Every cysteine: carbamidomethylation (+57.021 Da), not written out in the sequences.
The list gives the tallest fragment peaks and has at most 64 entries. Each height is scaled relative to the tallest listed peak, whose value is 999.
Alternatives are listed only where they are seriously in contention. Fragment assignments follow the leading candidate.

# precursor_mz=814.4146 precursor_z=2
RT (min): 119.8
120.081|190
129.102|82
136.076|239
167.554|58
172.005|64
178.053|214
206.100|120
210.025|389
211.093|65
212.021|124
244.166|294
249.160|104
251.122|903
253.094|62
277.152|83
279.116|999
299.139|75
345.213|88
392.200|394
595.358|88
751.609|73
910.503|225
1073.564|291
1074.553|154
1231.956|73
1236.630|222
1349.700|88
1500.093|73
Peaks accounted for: 244.166 y2 | 345.213 y3 | 595.358 y5 | 910.503 y8 | 1073.564 y9 | 1236.630 y10 | 1349.700 y11 | 279.116 b2 | 392.200 b3 | 129.102 y1-H2O | 251.122 a2 | 253.094 int(DH) | 120.081 F immonium | 136.076 Y immonium
Putative IDs:
1) MFLYYSIDHITPK [0.99]
Modifications: none; Molecular formula: C78H114N16O20S; Calculated mass: 1626.8116 Da; Measured neutral mass: 1626.815 Da; Residues the ladder does not order: M1-F2, S6-D8, H9-I10, P12-K13

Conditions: Organisms in this study: Leishmania tarentolae and Trypanosoma cruzi cruzi. The digestion used trypsin. Acquired on Q Exactive.